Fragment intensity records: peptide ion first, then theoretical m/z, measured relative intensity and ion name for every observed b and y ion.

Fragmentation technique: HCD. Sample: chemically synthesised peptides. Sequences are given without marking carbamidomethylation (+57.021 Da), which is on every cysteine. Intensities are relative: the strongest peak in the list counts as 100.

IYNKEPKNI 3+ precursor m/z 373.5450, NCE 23
<peaks>
503.272;100 y8^2+
421.740;28 y7^2+
471.293;28 y4
494.267;16 b8^2+
728.430;8 y6
246.145;7 y2
277.155;6 b2
324.671;5 b5^2+
600.335;5 y5
132.102;4 y1
236.150;4 y4^2+
364.719;4 y6^2+
437.245;3 b7^2+
648.335;3 b5
842.473;3 y7
374.240;2 y3
391.198;2 b3
</peaks>

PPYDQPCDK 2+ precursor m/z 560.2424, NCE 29
<peaks>
511.716;100 y8^2+
1022.425;52 y8
519.223;37 y4
925.372;26 y7
473.203;23 b4
762.309;20 y6
601.262;19 b5
147.113;16 y1
973.372;16 b8
262.140;12 y2
647.282;11 y5
195.113;5 b2
422.170;5 y3
358.176;4 b3
858.345;4 b7
</peaks>

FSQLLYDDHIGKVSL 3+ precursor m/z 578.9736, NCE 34
<peaks>
219.134;100 y2
573.793;84 y10^2+
503.319;76 y5
630.335;70 y11^2+
1146.579;56 y10
235.108;52 b2
132.102;32 y1
616.403;30 y6
1259.663;30 y11
983.516;29 y9
363.166;28 b3
492.261;28 y9^2+
686.877;28 y12^2+
434.748;23 y8^2+
753.462;23 y7
377.235;20 y7^2+
110.071;18 Imm-H
446.297;13 y4
476.250;13 b4
318.202;11 y3
1372.747;11 y12
794.422;4 y14^2+
</peaks>

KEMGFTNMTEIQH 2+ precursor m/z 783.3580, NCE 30
<peaks>
156.077;100 y1
1169.497;13 b10
284.135;10 y2
627.310;9 y5
1308.571;9 y11
973.441;8 y8
1177.531;8 y10
1282.581;8 b11
1410.639;7 b12
258.145;6 b2
397.219;6 y3
526.262;6 y4
872.393;6 y7
389.185;5 b3
593.275;5 b5
758.350;5 y6
1437.614;5 y12
694.323;4 b6
808.366;3 b7
939.406;3 b8
</peaks>

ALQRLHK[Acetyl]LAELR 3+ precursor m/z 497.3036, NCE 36
<peaks>
653.391;100 y10^2+
601.367;83 y5
288.203;72 y2
488.283;61 y4
771.472;53 y6
719.431;44 b6
445.272;38 b7^2+
175.119;30 y1
709.933;29 y11^2+
469.288;23 b4
589.362;18 y9^2+
185.128;12 b2
582.372;12 b5
908.531;12 y7
417.246;11 y3
454.769;9 y7^2+
501.814;8 b8^2+
1021.615;7 y8
360.219;6 b6^2+
537.333;5 b9^2+
601.854;4 b10^2+
889.537;4 b7
313.187;2 b3
386.240;2 y6^2+
</peaks>

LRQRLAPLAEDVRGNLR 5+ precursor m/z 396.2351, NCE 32
<peaks>
369.740;100 b6^2+
357.722;67 y6^2+
474.809;33 b8^2+
515.275;33 y9^2+
479.757;29 y8^2+
415.236;21 y7^2+
418.267;13 b7^2+
175.119;10 y1
510.327;10 b9^2+
459.267;9 y4
277.680;8 b4^2+
334.222;8 b5^2+
308.188;4 y5^2+
288.203;2 y2
571.817;2 y10^2+
270.192;1 b2
279.180;1 b7^3+
</peaks>

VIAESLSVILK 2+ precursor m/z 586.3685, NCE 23
<peaks>
959.577;100 y9
213.160;47 b2
759.497;17 y7
888.540;16 y8
284.197;10 b3
559.381;6 y5
413.239;5 b4
672.465;5 y6
536.834;4 y10^2+
260.197;3 y2
480.292;3 y9^2+
912.540;3 b9
1072.661;3 y10
147.113;2 y1
373.281;2 y3
472.349;2 y4
500.271;2 b5
613.356;1 b6
700.388;1 b7
</peaks>

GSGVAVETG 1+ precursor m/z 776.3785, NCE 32
<peaks>
372.188;100 b5
301.151;37 b4
471.256;36 b6
177.087;17 y2
600.299;14 b7
306.130;12 y3
701.346;7 b8
202.082;6 b3
405.198;5 y4
476.235;4 y5
145.061;3 b2
</peaks>

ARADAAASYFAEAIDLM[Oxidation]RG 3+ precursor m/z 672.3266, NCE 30
<peaks>
877.416;100 b9
607.287;68 y5
720.371;51 y6
791.408;49 y7
714.353;46 b8
991.488;38 y9
920.451;37 y8
512.746;28 b10^2+
492.260;27 y4
627.321;25 b7
1024.485;25 b10
548.265;16 b11^2+
1095.522;16 b11
379.176;11 y3
556.284;11 b6
1224.564;11 b12
1138.556;10 y10
1295.601;10 b13
439.212;9 b9^2+
612.786;9 b12^2+
357.680;8 b8^2+
232.140;6 y2
</peaks>

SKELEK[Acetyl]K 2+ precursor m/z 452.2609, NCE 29
<peaks>
688.388;100 y5
317.218;65 y2
559.345;37 y4
216.134;33 b2
408.745;25 y6^2+
147.113;19 y1
446.261;18 y3
345.177;16 b3
458.261;4 b4
587.304;4 b5
757.409;4 b6
816.483;1 y6
</peaks>

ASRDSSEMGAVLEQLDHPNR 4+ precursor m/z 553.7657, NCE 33
<peaks>
733.311;100 b7
561.289;64 y9^2+
523.274;59 y4
386.215;55 y3
674.852;39 y12^2+
504.746;31 y8^2+
610.823;31 y10^2+
638.300;26 y5
992.410;26 b10
879.443;25 y7
751.385;24 y6
1008.486;24 y8
921.373;22 b9
604.269;19 b6
646.341;14 y11^2+
440.225;13 y7^2+
175.119;11 y1
1121.570;11 y9
864.352;9 b8
461.190;8 b9^2+
740.372;8 y13^2+
431.230;7 y11^3+
517.237;7 b5
1091.479;5 b11
262.140;4 y4^2+
376.196;4 y6^2+
289.162;3 y2
430.204;3 b4
367.159;2 b7^2+
159.076;1 b2
432.679;1 b8^2+
</peaks>

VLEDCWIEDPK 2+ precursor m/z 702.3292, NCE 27
<peaks>
244.166;100 y2
1191.499;89 y9
213.160;73 b2
1062.456;47 y8
488.235;26 y4
601.319;24 y5
787.398;21 y6
947.429;21 y7
359.193;17 y3
652.795;13 y10^2+
342.202;10 b3
1304.583;10 y10
457.229;7 b4
803.339;7 b6
1160.493;7 b9
596.253;5 y9^2+
147.113;4 y1
617.260;4 b5
916.423;4 b7
474.218;2 y7^2+
1045.466;2 b8
</peaks>

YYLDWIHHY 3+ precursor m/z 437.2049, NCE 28
<peaks>
870.389;100 y6
492.240;92 y7^2+
456.199;78 y3
573.772;58 y8^2+
319.140;52 y2
569.283;51 y4
755.362;49 y5
182.081;39 y1
435.698;39 y6^2+
378.185;27 y5^2+
327.134;18 b2
983.473;15 y7
555.245;6 b4
564.767;4 b8^2+
228.603;2 y3^2+
285.145;2 y4^2+
440.218;2 b3
741.324;2 b5
</peaks>